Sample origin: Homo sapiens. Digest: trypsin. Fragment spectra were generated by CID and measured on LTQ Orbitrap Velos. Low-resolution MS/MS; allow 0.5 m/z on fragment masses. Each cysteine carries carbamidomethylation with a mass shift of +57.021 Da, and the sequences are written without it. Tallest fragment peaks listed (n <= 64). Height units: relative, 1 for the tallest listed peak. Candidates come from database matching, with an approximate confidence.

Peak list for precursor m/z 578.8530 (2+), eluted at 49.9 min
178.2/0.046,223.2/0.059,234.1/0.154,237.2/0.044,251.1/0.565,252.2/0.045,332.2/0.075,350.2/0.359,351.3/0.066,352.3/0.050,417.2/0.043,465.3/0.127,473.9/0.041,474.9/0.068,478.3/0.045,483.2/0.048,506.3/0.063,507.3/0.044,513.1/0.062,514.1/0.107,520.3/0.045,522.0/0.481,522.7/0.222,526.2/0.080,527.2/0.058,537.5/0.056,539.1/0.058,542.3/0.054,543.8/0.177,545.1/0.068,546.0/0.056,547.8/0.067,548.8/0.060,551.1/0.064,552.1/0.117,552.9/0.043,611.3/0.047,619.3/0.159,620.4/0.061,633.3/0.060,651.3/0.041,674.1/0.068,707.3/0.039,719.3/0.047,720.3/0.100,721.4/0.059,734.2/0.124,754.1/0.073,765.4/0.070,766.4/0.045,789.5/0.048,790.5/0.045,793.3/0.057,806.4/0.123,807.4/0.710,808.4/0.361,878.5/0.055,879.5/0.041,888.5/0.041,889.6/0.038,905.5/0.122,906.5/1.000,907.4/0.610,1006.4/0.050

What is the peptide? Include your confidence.
LHVSTINLQK(+4) [99%]

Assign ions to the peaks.
223.2 is a2 | 234.1 is b2-NH3 | 251.1 is b2 | 332.2 is b3-H2O | 350.2 is b3 | 351.3 is b3 iso1 | 506.3 is y4 | 520.3 is b5-H2O | 522.7 is y9^2 | 619.3 is y5 | 620.4 is y5 iso1 | 633.3 is b6-H2O | 651.3 is b6 | 720.3 is y6 | 721.4 is y6 iso1 | 765.4 is b7 | 766.4 is b7 iso1 | 789.5 is y7-H2O | 807.4 is y7 | 808.4 is y7 iso1 | 878.5 is b8 | 888.5 is y8-H2O | 906.5 is y8 | 907.4 is y8 iso1 | 1006.4 is b9

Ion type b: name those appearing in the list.
b2, b3, b6, b7, b8 and b9.

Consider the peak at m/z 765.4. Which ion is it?
The peak at m/z 765.4 comes from b7, that is, the first 7 residues (LHVSTIN), charge 1+.

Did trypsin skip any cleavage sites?
There are none.

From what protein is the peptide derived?
Serine/threonine-protein kinase mTOR (MTOR, P42345), residues 1258 to 1267.